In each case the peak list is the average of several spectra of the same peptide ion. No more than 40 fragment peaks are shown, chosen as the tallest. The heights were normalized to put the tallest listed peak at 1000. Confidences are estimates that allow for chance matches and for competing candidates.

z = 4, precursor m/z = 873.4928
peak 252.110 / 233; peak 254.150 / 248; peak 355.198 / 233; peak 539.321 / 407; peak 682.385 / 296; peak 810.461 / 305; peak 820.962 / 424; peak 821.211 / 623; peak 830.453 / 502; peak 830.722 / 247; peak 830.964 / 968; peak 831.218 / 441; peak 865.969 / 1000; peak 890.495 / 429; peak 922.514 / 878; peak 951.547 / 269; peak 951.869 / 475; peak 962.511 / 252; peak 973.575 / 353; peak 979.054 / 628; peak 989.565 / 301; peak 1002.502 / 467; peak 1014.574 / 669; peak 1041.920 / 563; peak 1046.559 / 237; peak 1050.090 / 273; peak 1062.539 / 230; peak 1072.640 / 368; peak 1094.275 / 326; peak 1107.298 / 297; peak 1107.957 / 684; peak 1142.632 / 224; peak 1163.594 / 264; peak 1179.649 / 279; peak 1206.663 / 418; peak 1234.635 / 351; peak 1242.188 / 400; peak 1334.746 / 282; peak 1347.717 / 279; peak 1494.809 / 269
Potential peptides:
#1 GIPVGTLAIGKAGAAN(+0.98)AALLAAQILATHDKELHQR - probable, 90%
Mods: deamidation on N16
Chemical formula: C154H260N46O46
Bonds covered: 15 of 34
Source protein: N5-carboxyaminoimidazole ribonucleotide mutase (purE, P0AG18)
Organism: Escherichia coli
Residues whose order the peaks leave open: G1-I2, P3-T6, A8-I9, G10-N16, A22-I24, H28-D29, K30-R35
Fragment annotation: 810.461 (y6), 1062.539 (y8), 1163.594 (y9), 1234.635 (y10), 1347.717 (y11), 830.453 (y14++), 865.969 (y15++), 922.514 (y16++), 979.054 (y17++), 1014.574 (y18++), 1050.090 (y19++), 890.495 (y26+++), 951.869 (y28+++), 989.565 (y29+++), 830.964 (y33++++), 1072.640 (b24++), 254.150 (PVG internal), 355.198 (PVGT internal), 539.321 (PVGTLA internal), 831.218 (y33++++ isotope)

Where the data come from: The analysed material came from Escherichia coli. Fragment ions were generated by HCD.